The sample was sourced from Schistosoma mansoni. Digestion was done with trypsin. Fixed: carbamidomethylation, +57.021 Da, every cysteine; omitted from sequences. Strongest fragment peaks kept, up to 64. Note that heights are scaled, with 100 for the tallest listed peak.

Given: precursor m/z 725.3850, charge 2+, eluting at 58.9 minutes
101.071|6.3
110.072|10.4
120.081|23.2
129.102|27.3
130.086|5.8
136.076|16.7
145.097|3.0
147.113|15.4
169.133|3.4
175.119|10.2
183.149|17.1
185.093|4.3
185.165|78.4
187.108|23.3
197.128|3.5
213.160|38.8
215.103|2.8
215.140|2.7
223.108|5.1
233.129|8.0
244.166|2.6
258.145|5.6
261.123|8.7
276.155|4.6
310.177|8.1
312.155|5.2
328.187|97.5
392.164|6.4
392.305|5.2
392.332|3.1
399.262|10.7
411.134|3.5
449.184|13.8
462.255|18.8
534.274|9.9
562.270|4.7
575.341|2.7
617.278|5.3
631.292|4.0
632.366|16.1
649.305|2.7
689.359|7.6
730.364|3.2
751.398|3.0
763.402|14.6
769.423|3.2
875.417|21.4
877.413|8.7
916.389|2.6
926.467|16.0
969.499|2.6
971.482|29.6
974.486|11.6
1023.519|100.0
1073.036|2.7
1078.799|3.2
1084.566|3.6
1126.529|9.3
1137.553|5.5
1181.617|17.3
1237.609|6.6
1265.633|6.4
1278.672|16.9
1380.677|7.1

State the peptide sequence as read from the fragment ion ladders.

The precursor has m/z 725.3850 and charge 2+, which gives a neutral mass of 1448.755 Da.

Stepping through the y ions from the C-terminus, beginning from water plus a proton (19.018):
y1 147.113: +128.095 = K
y2 276.155: +129.042 = E
y4 462.255: +186.100 = a gap that may be S + V (this step gives no order)
y5 575.341: +113.086 = L/I
y6 632.366: +57.025 = G
y7 763.402: +131.036 = M
y8 926.467: +163.065 = Y
y9 1023.519: +97.052 = P
y11 1237.609: +214.090 = a gap that may be D + V (this step gives no order)
Between the last y ion and the whole peptide (MH+): 212.15 = a gap that may be L/I + V (this step gives no order)

Beginning at a proton (1.007), read the b ions from the N-terminus:
b2 213.160: +212.153 = a gap that may be L/I + V (this step gives no order)
b3 328.187: +115.027 = D

b 328.187 plus y 1023.519 differs from the neutral mass plus two protons by 99.06 = V

Putting the steps together: [212.153]DVPYMGL[186.100]EK. This is not a full sequence. Each L may be isoleucine.

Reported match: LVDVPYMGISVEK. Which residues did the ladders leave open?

Gap 212.153 -> LV (212.152)
Gap 186.100 -> SV (186.100)
Total: 1448.759 Da calculated, 1448.755 Da from the precursor.

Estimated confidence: 0.99
Peak annotations: 129.102: y1-18; 130.086: y1-17; 136.076: imm Y; 147.113: y1; 169.133: internal-VP-28; 185.165: a2; 187.108: internal-SV; 197.128: internal-VP; 213.160: b2; 215.103: internal-VD; 233.129: internal-PY-28; 258.145: y2-18; 261.123: internal-PY; 276.155: y2; 310.177: b3-18; 312.155: internal-DVP; 328.187: b3; 392.164: internal-PYM; 449.184: internal-PYMG; 462.255: y4; 562.270: internal-PYMGI; 575.341: y5; 632.366: y6; 649.305: internal-PYMGIS; 763.402: y7; 926.467: y8; 1023.519: y9; 1237.609: y11